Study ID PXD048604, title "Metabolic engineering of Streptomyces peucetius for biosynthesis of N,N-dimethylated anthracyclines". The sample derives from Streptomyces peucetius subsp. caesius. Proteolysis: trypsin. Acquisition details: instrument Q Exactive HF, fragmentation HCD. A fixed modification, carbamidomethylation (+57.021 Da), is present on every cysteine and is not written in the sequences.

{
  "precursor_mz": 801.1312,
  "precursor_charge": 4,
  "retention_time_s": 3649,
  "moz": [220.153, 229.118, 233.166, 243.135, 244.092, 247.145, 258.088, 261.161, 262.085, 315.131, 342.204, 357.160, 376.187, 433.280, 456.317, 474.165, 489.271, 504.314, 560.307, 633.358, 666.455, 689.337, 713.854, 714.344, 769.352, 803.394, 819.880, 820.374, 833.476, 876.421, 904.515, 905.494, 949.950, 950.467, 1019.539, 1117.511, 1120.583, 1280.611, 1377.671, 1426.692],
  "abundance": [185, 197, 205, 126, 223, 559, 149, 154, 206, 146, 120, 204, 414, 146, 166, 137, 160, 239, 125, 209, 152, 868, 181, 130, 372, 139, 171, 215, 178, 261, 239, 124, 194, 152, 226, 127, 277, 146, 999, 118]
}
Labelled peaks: {"229.118": "internal-VE", "233.166": "internal-FL-CO", "243.135": "internal-EL", "244.092": "internal-EN", "247.145": "b2", "261.161": "internal-FL", "262.085": "internal-TC", "315.131": "internal-AEN", "342.204": "internal-VEL", "376.187": "b3", "433.280": "y4", "474.165": "internal-PCTD", "489.271": "b4", "504.314": "y5", "560.307": "b5", "633.358": "y6", "689.337": "y13++", "714.344": "b7-H2O", "769.352": "y14++", "803.394": "b8", "819.880": "y15++", "833.476": "y8", "876.421": "y16++", "904.515": "y9", "949.950": "y17++", "1019.539": "y10", "1117.511": "b11", "1120.583": "y11", "1280.611": "y12", "1377.671": "y13"}
Top candidate: FVELAGDAAENWFLTCPCTDATVEAGTKK
Confidence: 0.99
Modified residues: only the fixed ones
Molecular formula: C140H213N35O47S2
Mass error: +5.1 ppm
Bond coverage: 19 of 28
Precursor neutral mass: 3200.496 Da
Residues whose order the peaks leave open: F1-V2, G6-A8, A9-N11, T22-V23, G26-K29